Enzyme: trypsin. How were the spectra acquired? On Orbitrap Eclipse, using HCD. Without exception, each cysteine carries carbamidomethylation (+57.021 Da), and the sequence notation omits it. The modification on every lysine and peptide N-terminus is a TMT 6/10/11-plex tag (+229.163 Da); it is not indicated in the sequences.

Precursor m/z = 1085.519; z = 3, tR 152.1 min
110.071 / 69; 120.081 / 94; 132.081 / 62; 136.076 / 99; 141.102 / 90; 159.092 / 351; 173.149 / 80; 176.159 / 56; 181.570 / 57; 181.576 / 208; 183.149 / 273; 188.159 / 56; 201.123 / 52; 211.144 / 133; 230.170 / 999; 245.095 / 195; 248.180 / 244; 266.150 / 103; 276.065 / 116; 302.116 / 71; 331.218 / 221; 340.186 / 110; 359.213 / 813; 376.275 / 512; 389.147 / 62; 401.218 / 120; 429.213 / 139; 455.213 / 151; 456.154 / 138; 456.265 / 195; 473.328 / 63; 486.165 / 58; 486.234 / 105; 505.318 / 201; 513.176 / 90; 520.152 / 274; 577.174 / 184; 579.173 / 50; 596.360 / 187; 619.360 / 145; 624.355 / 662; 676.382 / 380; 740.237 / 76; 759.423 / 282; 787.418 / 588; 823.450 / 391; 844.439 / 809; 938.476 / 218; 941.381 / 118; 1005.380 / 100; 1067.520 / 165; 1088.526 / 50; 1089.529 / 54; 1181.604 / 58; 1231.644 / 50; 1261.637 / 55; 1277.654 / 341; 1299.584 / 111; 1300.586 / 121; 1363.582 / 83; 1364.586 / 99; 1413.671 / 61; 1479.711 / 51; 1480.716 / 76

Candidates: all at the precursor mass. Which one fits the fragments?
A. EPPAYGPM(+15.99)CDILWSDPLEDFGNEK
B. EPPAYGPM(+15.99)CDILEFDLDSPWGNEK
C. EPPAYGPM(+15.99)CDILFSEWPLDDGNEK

Candidate A. Matches among the b and y ions: 16 for A, 11 for B and 11 for C.

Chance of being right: 99%
Explained peaks: 120.081 immonium F | 136.076 immonium Y | 159.092 immonium W | 183.149 int(PL-CO) | 211.144 int(PL) | 230.170 whole tag | 245.095 int(PM(+15.99)) | 266.150 int(PPA) | 276.065 int(CD) | 302.116 int(GPM(+15.99)) | 331.218 a1 | 340.186 int(PLE) | 359.213 b1 | 376.275 y1 | 389.147 int(CDI) | 429.213 int(PPAY) | 455.213 int(DPLE) | 456.265 b2 | 486.234 int(PPAYG) | 505.318 y2 | 520.152 int(PM(+15.99)CD) | 596.360 a4 | 619.360 y3 | 624.355 b4 | 676.382 y4 | 759.423 a5 | 787.418 b5 | 823.450 y5 | 844.439 b6 | 938.476 y6 | 1067.520 y7 | 1088.526 b8 | 1089.529 b8 iso1 | 1277.654 y9 | 1299.584 b10-CH4SO | 1300.586 b10-CH4SO iso1 | 1363.582 b10 | 1364.586 b10 iso1 | 1479.711 y11 | 1480.716 y11 iso1